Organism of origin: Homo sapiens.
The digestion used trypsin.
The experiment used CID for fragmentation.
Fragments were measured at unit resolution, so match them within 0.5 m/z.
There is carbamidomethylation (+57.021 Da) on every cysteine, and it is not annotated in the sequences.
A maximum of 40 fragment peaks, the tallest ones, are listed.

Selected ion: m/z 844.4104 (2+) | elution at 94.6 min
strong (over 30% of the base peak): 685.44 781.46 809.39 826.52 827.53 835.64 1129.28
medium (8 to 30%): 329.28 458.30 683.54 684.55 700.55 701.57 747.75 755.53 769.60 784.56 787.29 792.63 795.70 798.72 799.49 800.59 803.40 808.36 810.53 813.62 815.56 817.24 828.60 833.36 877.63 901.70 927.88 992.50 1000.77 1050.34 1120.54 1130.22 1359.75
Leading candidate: unidentified
Precursor neutral mass: 1686.806 Da